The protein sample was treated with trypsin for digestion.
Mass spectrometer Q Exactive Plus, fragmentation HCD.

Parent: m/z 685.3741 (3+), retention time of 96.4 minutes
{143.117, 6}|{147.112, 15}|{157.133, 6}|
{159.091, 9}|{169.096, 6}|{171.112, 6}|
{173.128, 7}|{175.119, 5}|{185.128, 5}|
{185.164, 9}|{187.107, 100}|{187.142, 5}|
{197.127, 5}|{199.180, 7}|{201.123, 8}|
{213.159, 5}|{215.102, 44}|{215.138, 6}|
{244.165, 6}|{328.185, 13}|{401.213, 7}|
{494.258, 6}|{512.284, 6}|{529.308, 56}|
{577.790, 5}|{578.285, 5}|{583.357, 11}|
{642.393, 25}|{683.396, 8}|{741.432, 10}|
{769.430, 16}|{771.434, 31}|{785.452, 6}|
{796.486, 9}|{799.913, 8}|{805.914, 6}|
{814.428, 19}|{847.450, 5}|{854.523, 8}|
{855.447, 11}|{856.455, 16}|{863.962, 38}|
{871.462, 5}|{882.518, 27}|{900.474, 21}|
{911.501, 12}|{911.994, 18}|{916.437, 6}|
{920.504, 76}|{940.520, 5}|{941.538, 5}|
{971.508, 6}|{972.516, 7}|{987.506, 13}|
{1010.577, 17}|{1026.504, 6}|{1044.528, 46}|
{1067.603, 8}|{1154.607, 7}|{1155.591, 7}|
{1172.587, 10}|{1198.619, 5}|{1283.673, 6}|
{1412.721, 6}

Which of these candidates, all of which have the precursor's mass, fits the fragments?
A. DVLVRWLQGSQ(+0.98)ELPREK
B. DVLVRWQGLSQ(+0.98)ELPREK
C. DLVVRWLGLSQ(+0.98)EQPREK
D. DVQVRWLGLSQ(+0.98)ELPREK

Answer A: DVLVRWLQGSQ(+0.98)ELPREK. Matches among the b and y ions: 21 for A, 17 for B, 9 for C and 12 for D.

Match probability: 99%
Fragment matches:
| m/z | ion |
|---|---|
| 147.112 | y1 |
| 159.091 | W immonium |
| 185.164 | int(VL-CO) |
| 187.107 | a2 |
| 213.159 | int(VL) |
| 215.102 | b2 |
| 328.185 | b3 |
| 494.258 | y8(2+) |
| 512.284 | y4-NH3 |
| 529.308 | y4 |
| 577.790 | y10-H2O(2+) |
| 578.285 | y10-NH3(2+) |
| 583.357 | b5 |
| 642.393 | y5 |
| 769.430 | b6 |
| 771.434 | y6 |
| 805.914 | y13-NH3(2+) |
| 814.428 | y13(2+) |
| 854.523 | a7 |
| 855.447 | y14-NH3(2+) |
| 863.962 | y14(2+) |
| 882.518 | b7 |
| 900.474 | y7 |
| 911.501 | y15-H2O(2+) |
| 911.994 | y15-NH3(2+) |
| 920.504 | y15(2+) |
| 987.506 | y8 |
| 1010.577 | b8 |
| 1044.528 | y9 |
| 1067.603 | b9 |
| 1172.587 | y10 |
| 1283.673 | b11 |
| 1412.721 | b12 |